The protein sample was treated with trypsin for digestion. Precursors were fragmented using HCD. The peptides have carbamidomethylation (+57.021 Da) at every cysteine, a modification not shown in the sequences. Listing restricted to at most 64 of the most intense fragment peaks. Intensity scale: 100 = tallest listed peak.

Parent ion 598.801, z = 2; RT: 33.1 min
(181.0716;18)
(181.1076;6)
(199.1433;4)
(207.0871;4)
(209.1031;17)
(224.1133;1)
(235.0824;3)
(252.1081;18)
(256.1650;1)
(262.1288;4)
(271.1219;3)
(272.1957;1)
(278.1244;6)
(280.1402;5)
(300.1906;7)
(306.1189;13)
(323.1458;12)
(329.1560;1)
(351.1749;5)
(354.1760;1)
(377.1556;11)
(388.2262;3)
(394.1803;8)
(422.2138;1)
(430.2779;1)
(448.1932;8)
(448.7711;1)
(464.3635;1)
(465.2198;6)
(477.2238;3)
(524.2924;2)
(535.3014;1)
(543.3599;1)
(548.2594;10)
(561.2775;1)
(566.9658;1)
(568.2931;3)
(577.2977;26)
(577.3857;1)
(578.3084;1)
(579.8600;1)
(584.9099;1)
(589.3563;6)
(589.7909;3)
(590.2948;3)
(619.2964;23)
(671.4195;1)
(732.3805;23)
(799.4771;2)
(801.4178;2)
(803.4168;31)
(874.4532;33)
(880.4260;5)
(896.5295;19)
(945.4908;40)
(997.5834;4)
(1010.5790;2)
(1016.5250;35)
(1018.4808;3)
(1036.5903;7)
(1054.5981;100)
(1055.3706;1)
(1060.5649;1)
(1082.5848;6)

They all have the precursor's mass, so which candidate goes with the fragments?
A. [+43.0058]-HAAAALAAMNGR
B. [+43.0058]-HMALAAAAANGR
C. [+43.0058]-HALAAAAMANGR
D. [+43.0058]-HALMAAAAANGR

Candidate A. Looking at matched b and y ions, we get 14 for A, 2 for B, 7 for C and 4 for D.

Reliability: 99%
Ions assigned: 181.0716 (b1), 224.1133 (a2), 252.1081 (b2), 256.1650 (AAL internal), 323.1458 (b3), 329.1560 (y3-NH3), 394.1803 (b4), 465.2198 (b5), 477.2238 (y4), 548.2594 (y5), 578.3084 (b6), 589.7909 (parent-H2O^2+), 590.2948 (parent-H2O^2+ M+1), 619.2964 (y6), 732.3805 (y7), 803.4168 (y8), 874.4532 (y9), 945.4908 (y10), 1016.5250 (y11)